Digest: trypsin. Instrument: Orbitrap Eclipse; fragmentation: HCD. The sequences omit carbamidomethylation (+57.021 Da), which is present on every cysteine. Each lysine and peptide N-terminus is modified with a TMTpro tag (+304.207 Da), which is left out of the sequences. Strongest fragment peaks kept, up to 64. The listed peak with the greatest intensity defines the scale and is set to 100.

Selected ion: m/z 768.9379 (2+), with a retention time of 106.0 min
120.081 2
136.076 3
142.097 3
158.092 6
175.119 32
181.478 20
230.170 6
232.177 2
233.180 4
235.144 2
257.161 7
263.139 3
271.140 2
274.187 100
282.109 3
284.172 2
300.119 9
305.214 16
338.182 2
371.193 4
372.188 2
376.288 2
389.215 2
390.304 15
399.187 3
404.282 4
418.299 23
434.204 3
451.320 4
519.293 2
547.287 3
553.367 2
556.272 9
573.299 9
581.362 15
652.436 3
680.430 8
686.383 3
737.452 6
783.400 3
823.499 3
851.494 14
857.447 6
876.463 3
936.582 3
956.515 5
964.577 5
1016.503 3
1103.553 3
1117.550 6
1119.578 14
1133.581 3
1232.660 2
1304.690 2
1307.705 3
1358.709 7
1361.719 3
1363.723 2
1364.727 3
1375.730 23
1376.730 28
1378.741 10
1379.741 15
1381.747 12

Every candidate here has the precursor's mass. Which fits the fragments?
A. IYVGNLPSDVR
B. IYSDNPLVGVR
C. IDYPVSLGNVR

It is A, IYVGNLPSDVR.

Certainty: secure
Labelled peaks: Y immonium (136.076) | y1-NH3 (158.092) | y1 (175.119) | int(YV-CO) (235.144) | y2-NH3 (257.161) | int(YV) (263.139) | int(VGN) (271.140) | y2 (274.187) | int(PSD-H2O) (282.109) | int(PSD) (300.119) | cleaved tag (305.214) | y3-NH3 (372.188) | y3 (389.215) | a1 (390.304) | int(PSDV) (399.187) | b1 (418.299) | int(YVGN) (434.204) | a2 (553.367) | y5-NH3 (556.272) | y5 (573.299) | b2 (581.362) | a3 (652.436) | b3 (680.430) | y6 (686.383) | b4 (737.452) | y7-NH3 (783.400) | a5 (823.499) | b5 (851.494) | y8 (857.447) | a6 (936.582) | y9 (956.515) | b6 (964.577) | y10 (1119.578)